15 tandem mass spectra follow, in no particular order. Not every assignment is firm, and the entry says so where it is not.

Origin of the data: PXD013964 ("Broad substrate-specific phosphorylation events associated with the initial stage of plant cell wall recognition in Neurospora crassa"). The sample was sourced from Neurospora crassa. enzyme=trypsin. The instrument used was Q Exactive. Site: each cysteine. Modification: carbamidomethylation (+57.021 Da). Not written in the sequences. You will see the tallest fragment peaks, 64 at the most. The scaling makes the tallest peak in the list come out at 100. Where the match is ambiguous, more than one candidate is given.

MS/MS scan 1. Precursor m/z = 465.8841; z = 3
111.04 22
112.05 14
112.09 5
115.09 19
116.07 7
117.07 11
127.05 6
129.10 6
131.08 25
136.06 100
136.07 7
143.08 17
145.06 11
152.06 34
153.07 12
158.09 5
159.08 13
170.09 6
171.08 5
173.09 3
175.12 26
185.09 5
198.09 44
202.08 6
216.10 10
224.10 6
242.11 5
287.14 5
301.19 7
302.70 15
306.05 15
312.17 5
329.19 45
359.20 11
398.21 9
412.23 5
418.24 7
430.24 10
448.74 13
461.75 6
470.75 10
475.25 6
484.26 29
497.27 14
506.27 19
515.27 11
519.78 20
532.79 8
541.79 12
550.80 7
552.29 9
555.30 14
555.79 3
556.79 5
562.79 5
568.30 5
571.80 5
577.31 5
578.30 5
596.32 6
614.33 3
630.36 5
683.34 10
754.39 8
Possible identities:
1) GSAAATSRPTS[+79.9663]PGR (90%)
Calculated monoisotopic mass: 1394.6304 Da
Residues whose order the peaks leave open: G1-S2, A5-S11, P12-G13
Fragment assignments:
175.12 → y1
329.19 → y3
145.06 → b2
216.10 → b3
287.14 → b4
158.09 → y1-17
312.17 → y3-17
398.21 → y4-98
596.32 → y6-98
470.75 → y9-98(2+)
506.27 → y10-98(2+)
541.79 → y11-98(2+)
577.31 → y12-98(2+)
127.05 → b2-18
198.09 → b3-18
117.07 → a2
112.09 → R-17 immonium

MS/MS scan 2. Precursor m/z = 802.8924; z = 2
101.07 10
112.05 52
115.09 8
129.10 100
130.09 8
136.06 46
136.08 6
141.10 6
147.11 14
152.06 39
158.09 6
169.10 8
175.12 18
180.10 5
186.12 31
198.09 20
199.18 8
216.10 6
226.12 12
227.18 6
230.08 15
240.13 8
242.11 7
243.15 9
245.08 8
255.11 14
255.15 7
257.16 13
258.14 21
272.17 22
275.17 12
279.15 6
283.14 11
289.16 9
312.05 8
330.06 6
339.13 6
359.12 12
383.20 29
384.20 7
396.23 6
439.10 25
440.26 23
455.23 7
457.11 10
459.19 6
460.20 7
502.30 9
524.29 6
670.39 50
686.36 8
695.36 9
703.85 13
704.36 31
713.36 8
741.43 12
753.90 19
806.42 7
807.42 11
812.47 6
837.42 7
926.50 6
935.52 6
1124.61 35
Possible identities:
1) S[+79.9663]AGGKPTNAAPAGGIQK (99%)
Calculated monoisotopic mass: 1603.7719 Da
Residues whose order the peaks leave open: S1-K5, P6-T7, P11-A12, G13-I15
Fragment assignments:
147.11 → y1
275.17 → y2
502.30 → y5
670.39 → y7
741.43 → y8
812.47 → y9
926.50 → y10
1124.61 → y12
129.10 → y1-18
130.09 → y1-17
257.16 → y2-18
258.14 → y2-17
198.09 → b3-98
255.11 → b4-98
383.20 → b5-98
695.36 → b8-98
837.42 → b10-98
459.19 → b10-18(2+)
753.90 → precursor-98(2+)
226.12 → internal PAG
240.13 → internal AAP
243.15 → internal GGK
283.14 → internal PAGG
396.23 → internal PAGGI
455.23 → internal PTNAA
524.29 → internal PAGGIQ
101.07 → Q immonium

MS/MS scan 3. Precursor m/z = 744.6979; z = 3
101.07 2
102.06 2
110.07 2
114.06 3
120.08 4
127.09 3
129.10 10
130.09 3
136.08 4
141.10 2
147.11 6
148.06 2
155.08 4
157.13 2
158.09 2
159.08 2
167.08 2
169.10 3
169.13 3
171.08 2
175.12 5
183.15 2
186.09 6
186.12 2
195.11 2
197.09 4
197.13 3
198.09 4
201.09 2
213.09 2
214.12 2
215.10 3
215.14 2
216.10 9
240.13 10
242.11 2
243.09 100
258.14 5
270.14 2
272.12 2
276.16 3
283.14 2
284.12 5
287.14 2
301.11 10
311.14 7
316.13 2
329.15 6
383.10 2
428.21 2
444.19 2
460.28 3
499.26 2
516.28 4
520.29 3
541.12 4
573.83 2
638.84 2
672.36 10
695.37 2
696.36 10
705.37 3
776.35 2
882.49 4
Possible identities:
1) [+42.0106]-ATNVNAEALKES[+79.9663]PIPDAIEK (90%)
Calculated monoisotopic mass: 2231.0723 Da
Residues whose order the peaks leave open: N5-S12, P13-I14, P15-D16, A17-I18
Fragment assignments:
147.11 → y1
276.16 → y2
460.28 → y4
672.36 → y6
882.49 → y8
114.06 → b1
215.10 → b2
329.15 → b3
428.21 → b4
129.10 → y1-18
130.09 → y1-17
258.14 → y2-18
197.09 → b2-18
311.14 → b3-18
102.06 → E immonium

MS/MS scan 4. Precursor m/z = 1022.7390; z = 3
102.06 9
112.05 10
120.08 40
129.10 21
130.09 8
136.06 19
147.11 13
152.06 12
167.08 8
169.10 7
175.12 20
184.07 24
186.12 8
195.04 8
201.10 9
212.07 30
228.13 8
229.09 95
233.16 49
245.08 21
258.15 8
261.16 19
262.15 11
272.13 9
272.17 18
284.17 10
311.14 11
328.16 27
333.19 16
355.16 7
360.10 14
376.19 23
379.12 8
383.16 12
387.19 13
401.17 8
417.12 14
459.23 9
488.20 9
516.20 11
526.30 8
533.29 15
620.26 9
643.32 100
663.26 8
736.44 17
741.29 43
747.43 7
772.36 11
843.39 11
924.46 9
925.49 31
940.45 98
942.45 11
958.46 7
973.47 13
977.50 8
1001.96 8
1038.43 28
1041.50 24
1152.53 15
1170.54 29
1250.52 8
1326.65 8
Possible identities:
1) NNVGGLEDS[+79.9663]PCAS[+79.9663]PTDDAETETIKEEK (65%)
2) NNVGGLEDS[+79.9663]PCASPT[+79.9663]DDAETETIKEEK (15%)
3) anything else (20%)
Fragment assignments under the best match:
147.11 → y1
533.29 → y4
747.43 → y6
977.50 → y8
229.09 → b2
328.16 → b3
129.10 → y1-18
130.09 → y1-17
258.15 → y2-18
387.19 → y3-18
1001.96 → y18-98(2+)
212.07 → b2-17
311.14 → b3-17
201.10 → a2
228.13 → internal GGL
102.06 → E immonium

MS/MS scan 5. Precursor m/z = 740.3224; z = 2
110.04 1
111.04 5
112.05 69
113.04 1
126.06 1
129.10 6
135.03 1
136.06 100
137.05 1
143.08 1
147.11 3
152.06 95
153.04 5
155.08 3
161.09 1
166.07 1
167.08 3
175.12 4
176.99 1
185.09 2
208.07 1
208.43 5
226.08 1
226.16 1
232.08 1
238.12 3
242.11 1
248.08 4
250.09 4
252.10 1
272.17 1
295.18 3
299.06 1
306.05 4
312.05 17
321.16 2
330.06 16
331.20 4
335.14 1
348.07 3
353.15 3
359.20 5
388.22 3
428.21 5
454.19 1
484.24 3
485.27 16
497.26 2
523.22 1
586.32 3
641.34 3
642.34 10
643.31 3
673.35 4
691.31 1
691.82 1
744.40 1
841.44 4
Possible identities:
1) [-17.0265]-QASTTS[+79.9663]PASTPGPSK (55%)
2) [-17.0265]-QASTT[+79.9663]SPASTPGPSK (20%)
3) [-17.0265]-QAST[+79.9663]TSPASTPGPSK (10%)
4) [-17.0265]-QAS[+79.9663]TTSPASTPGPSK (5%)
Fragment assignments under the best match:
147.11 → y1
331.20 → y3
388.22 → y4
485.27 → y5
586.32 → y6
673.35 → y7
744.40 → y8
841.44 → y9
129.10 → y1-18
252.10 → b3-18
353.15 → b4-18
454.19 → b5-18
155.08 → a2
242.11 → a3

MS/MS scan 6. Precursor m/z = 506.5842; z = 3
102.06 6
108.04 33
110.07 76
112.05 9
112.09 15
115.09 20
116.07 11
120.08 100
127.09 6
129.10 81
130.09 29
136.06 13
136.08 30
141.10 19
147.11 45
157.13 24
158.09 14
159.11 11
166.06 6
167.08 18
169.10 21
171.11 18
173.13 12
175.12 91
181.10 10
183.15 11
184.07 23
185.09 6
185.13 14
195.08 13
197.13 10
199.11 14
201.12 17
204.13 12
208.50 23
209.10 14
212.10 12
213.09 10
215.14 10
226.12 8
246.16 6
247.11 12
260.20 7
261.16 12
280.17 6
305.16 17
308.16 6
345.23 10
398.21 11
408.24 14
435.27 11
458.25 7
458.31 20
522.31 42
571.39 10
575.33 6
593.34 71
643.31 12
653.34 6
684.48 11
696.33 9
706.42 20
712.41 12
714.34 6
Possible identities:
1) GSVTASS[+79.9663]AALASLFR (30%)
2) GSVTAS[+79.9663]SAALASLFR (25%)
3) GSVT[+79.9663]ASSAALASLFR (20%)
4) GS[+79.9663]VTASSAALASLFR (15%)
Fragment assignments under the best match:
175.12 → y1
435.27 → y3
522.31 → y4
593.34 → y5
706.42 → y6
158.09 → y1-17
305.16 → y2-17
575.33 → y5-18
226.12 → b3-18
398.21 → b5-18
643.31 → b8-98
714.34 → b9-98
112.09 → R-17 immonium
120.08 → F immonium

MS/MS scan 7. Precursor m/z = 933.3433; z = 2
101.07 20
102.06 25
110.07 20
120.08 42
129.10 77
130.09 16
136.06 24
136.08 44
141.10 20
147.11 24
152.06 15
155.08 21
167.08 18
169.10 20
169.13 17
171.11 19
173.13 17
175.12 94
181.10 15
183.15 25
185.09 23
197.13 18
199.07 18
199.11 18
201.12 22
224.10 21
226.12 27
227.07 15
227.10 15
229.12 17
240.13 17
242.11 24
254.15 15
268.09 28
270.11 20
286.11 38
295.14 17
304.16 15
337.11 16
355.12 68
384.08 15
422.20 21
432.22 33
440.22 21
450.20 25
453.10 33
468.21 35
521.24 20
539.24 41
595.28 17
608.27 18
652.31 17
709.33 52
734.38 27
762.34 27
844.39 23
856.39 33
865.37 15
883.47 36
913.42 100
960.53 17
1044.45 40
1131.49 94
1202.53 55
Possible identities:
1) SS[+79.9663]ES[+79.9663]LASMGFGGYGAER (50%)
2) S[+79.9663]SES[+79.9663]LASMGFGGYGAER (45%)
Fragment assignments under the best match:
175.12 → y1
304.16 → y2
432.22 → y4
595.28 → y5
652.31 → y6
709.33 → y7
856.39 → y8
913.42 → y9
1044.45 → y10
1131.49 → y11
1202.53 → y12
384.08 → b3
286.11 → b3-98
453.10 → b4-98
102.06 → E immonium
120.08 → F immonium
136.08 → Y immonium

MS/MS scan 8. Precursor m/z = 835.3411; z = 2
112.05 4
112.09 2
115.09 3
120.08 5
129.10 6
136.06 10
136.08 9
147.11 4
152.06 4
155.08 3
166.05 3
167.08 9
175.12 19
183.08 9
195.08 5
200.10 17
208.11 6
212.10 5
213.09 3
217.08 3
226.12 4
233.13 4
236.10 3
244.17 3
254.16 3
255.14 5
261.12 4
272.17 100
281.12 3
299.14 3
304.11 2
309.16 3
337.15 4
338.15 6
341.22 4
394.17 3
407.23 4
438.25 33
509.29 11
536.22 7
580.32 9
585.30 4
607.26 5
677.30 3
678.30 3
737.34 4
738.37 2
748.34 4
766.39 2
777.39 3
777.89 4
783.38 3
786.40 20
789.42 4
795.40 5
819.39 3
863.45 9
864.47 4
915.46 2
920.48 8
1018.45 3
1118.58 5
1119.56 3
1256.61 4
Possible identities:
1) AQSS[+79.9663]PTGPWAAPS[+79.9663]PR (75%)
2) AQS[+79.9663]SPTGPWAAPS[+79.9663]PR (25%)
Fragment assignments under the best match:
175.12 → y1
272.17 → y2
536.22 → y4
607.26 → y5
1018.45 → y9
200.10 → b2
254.16 → y2-18
255.14 → y2-17
438.25 → y4-98
509.29 → y5-98
580.32 → y6-98
766.39 → y7-98
863.45 → y8-98
920.48 → y9-98
1118.58 → y11-98
183.08 → b2-17
155.08 → internal GP
112.09 → R-17 immonium

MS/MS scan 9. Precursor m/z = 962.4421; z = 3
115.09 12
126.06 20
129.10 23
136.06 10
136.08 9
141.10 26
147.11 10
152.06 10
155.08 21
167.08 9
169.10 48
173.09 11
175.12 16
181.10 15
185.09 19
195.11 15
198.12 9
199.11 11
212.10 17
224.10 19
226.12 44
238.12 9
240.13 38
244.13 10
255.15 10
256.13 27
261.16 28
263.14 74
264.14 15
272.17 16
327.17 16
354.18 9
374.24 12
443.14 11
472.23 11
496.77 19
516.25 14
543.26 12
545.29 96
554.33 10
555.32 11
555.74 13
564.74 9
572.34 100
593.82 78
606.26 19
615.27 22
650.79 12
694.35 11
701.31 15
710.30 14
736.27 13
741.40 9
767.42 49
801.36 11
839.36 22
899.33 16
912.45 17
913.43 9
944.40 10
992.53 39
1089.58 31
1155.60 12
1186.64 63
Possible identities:
1) SPAAGQDSTETTTATAAAGAS[+79.9663]SDALPTLNK (40%)
2) SPAAGQDSTETTTATAAAGASS[+79.9663]DALPTLNK (35%)
3) anything else (25%)
Fragment assignments under the best match:
147.11 → y1
261.16 → y2
374.24 → y3
572.34 → y5
185.09 → b2
256.13 → b3
327.17 → b4
944.40 → b10
129.10 → y1-18
244.13 → y2-17
554.33 → y5-18
555.32 → y5-17
1155.60 → y12-98
167.08 → b2-18
238.12 → b3-18

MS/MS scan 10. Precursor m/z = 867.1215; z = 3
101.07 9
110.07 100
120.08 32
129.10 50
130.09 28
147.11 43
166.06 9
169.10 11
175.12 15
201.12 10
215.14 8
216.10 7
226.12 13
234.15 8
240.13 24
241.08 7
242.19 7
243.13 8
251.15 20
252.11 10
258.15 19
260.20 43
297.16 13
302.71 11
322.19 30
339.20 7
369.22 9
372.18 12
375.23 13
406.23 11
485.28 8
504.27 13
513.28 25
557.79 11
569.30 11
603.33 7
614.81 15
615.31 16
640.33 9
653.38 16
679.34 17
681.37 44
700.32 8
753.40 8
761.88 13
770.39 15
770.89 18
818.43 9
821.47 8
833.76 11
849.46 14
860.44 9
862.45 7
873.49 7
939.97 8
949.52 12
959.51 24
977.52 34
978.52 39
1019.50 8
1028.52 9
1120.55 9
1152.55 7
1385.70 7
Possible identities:
1) GSIINTASVVALVGSAT[+79.9663]PQLAYTASK (40%)
2) GSIINTASVVALVGS[+79.9663]ATPQLAYTASK (25%)
3) GSIINTAS[+79.9663]VVALVGSATPQLAYTASK (15%)
4) GSIINT[+79.9663]ASVVALVGSATPQLAYTASK (10%)
Fragment assignments under the best match:
147.11 → y1
234.15 → y2
406.23 → y4
569.30 → y5
640.33 → y6
978.52 → y9
258.15 → b3
129.10 → y1-18
130.09 → y1-17
240.13 → b3-18
101.07 → Q immonium

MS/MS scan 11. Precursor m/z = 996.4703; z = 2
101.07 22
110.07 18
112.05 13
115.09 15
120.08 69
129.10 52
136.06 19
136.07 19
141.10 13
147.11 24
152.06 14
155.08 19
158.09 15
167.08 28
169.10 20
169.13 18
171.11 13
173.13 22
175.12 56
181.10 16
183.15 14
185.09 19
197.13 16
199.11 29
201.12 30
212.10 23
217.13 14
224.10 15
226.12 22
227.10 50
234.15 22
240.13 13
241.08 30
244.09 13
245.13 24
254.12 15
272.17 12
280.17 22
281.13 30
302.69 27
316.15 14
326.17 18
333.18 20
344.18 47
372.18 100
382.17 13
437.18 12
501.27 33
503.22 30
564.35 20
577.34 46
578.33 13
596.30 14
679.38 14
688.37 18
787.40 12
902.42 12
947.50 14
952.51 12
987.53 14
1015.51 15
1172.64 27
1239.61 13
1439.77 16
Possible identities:
1) S[+79.9663]NPSSPTLLIDSELGPER (70%)
2) SNPSS[+79.9663]PTLLIDSELGPER (10%)
3) SNPS[+79.9663]SPTLLIDSELGPER (10%)
Fragment assignments under the best match:
175.12 → y1
787.40 → y7
902.42 → y8
1015.51 → y9
1439.77 → y13
158.09 → y1-17
281.13 → b3-98

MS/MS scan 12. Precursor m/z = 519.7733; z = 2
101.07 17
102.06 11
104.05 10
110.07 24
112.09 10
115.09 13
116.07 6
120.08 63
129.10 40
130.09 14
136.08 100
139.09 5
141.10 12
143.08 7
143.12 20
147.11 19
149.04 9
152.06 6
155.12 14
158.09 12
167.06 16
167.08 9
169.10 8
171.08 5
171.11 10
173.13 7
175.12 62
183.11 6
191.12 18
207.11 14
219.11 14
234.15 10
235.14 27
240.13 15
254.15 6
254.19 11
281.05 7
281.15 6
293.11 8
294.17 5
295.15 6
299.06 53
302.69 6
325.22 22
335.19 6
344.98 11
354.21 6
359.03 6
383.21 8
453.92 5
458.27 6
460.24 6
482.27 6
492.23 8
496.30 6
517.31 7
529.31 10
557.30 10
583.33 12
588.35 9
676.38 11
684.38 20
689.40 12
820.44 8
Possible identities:
1) FAMTAATVAR (99%)
Calculated monoisotopic mass: 1037.5328 Da
Residues whose order the peaks leave open: F1-A2, A6-A9
Fragment assignments:
175.12 → y1
517.31 → y5
588.35 → y6
689.40 → y7
820.44 → y8
219.11 → b2
158.09 → y1-17
191.12 → a2
104.05 → M immonium
112.09 → R-17 immonium
120.08 → F immonium

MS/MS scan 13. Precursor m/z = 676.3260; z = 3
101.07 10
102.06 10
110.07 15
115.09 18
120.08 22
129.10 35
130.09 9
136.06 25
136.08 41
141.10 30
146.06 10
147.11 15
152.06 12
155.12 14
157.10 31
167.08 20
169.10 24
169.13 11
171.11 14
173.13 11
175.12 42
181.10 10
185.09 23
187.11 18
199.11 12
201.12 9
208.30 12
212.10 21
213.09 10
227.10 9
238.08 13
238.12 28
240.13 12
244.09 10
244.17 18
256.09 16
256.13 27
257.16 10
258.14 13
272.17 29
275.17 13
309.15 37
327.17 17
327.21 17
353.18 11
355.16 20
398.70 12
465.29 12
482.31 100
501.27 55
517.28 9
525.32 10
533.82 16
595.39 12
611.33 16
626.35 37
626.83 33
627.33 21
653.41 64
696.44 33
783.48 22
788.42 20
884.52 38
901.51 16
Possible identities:
1) S[+79.9663]PYKAPSM[+15.9949]PALSSLPEQK (50%)
2) SPYKAPS[+79.9663]M[+15.9949]PALSSLPEQK (40%)
3) anything else (10%)
Fragment assignments under the best match:
147.11 → y1
275.17 → y2
501.27 → y4
788.42 → y7
901.51 → y8
129.10 → y1-18
130.09 → y1-17
257.16 → y2-18
258.14 → y2-17
167.08 → b2-98
101.07 → Q immonium
102.06 → E immonium
136.08 → Y immonium

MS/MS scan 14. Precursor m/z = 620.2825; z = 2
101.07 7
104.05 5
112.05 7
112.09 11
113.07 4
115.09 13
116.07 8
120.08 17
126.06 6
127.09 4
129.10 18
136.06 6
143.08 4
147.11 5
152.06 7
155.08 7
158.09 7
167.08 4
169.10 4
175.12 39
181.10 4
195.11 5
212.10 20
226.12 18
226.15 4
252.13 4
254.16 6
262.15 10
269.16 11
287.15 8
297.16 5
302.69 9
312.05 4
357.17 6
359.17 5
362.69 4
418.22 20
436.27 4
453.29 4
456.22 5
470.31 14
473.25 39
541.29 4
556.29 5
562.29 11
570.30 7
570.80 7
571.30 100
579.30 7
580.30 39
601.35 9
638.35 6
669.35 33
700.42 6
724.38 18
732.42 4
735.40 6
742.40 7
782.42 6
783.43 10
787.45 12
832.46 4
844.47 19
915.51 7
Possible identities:
1) GGFRPAT[+79.9663]PNSR (98%)
Calculated monoisotopic mass: 1238.5557 Da
Residues whose order the peaks leave open: G1-R4, P5-T7, P8-N9
Fragment assignments:
175.12 → y1
262.15 → y2
473.25 → y4
418.22 → b4
158.09 → y1-17
359.17 → y3-17
456.22 → y4-17
556.29 → y5-98
724.38 → y7-98
362.69 → y7-98(2+)
669.35 → b7-98
571.30 → precursor-98(2+)
169.10 → internal PA
212.10 → internal PN
254.16 → internal RP
112.09 → R-17 immonium
120.08 → F immonium

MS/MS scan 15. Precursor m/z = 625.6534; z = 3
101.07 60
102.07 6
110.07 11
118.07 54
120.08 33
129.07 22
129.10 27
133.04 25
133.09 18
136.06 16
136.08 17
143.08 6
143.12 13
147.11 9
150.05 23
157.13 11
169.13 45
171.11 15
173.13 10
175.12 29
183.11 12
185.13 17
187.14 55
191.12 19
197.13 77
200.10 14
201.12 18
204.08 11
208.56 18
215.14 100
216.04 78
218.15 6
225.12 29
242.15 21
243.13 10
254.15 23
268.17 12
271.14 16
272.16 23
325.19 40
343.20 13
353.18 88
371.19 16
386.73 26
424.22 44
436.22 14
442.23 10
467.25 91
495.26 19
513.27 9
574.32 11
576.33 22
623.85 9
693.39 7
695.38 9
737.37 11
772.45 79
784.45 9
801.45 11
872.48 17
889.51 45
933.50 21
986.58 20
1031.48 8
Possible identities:
1) VPS[+79.9663]SKLQPADPAILCAK (55%)
2) VPSS[+79.9663]KLQPADPAILCAK (35%)
Fragment assignments under the best match:
147.11 → y1
218.15 → y2
772.45 → y7
386.73 → y7(2+)
197.13 → b2
129.10 → y1-18
201.12 → y2-17
353.18 → b4-98
169.13 → a2
101.07 → Q immonium
133.04 → C(cam) immonium